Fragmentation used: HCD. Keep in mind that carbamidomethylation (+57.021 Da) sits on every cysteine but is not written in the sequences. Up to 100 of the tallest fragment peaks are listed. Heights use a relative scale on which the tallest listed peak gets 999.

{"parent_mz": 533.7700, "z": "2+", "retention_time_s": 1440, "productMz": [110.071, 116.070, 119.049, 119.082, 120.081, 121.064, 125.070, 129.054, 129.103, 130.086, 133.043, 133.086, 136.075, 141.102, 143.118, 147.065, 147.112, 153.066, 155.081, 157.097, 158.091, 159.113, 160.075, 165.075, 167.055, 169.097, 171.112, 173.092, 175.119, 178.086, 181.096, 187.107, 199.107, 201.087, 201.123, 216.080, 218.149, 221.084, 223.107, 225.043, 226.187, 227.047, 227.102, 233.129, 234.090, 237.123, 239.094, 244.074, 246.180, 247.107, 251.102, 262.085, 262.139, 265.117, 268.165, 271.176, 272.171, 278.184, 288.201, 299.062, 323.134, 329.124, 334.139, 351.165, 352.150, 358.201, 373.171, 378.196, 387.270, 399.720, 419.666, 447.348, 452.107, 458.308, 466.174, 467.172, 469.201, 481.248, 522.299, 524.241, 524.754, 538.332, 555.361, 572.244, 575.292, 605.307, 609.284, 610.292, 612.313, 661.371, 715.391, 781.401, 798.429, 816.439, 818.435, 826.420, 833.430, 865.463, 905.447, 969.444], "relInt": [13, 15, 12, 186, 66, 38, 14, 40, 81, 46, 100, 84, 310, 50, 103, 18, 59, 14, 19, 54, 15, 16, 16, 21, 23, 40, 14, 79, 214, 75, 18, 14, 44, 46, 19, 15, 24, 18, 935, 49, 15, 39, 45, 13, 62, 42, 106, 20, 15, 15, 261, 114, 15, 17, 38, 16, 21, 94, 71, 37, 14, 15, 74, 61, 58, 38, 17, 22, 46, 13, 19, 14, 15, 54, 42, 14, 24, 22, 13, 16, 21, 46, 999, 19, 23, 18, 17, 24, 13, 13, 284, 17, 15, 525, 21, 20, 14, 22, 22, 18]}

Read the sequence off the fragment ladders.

Precursor m/z 533.7700 at 2+ works out to 1065.525 Da neutral mass.

y-ion series, C-terminus onward, starting at 19.018 (water plus a proton):
y1 175.119: +156.101 = R
y2 288.201: +113.082 = L/I
y3 387.270: +99.069 = V
y4 458.308: +71.038 = A
y5 555.361: +97.053 = P
y6 715.391: +160.030 = C(+57.02)
y7 816.439: +101.048 = T
From the last y ion up to MH+: 250.09 = a gap, perhaps S + Y

b ions, from the N-terminus, starting at a proton (1.007):
b2 251.102: +250.095 = a gap, perhaps S + Y
b3 352.150: +101.048 = T

Sequence with mass gaps: <250.095>TCPAVLR. I and L are not distinguished.

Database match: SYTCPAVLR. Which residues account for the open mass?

Gap 250.095 -> SY (250.095)
Calculated mass 1065.528 Da; observed 1065.525 Da.

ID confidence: near certain, 99%
Fragment ions: 133.04: immonium C(cam), 136.08: immonium Y, 141.10: int PA-CO, 143.12: int AV-CO, 158.09: y1-NH3+, 169.10: int PA, 171.11: int AV, 175.12: y1+, 223.11: a2+, 234.09: int TC-CO, 237.12: int YT-CO, 244.07: int TC-H2O, 247.11: int YT-H2O, 251.10: b2+, 262.09: int TC, 265.12: int YT, 268.17: int PAV, 271.18: y2-NH3+, 278.18: y5++, 288.20: y2+, 334.14: b3-H2O+, 352.15: b3+, 358.20: y6++, 387.27: y3+, 399.72: y7-H2O++, 458.31: y4+, 481.25: y8-H2O++, 538.33: y5-NH3+, 555.36: y5+, 715.39: y6+, 798.43: y7-H2O+, 816.44: y7+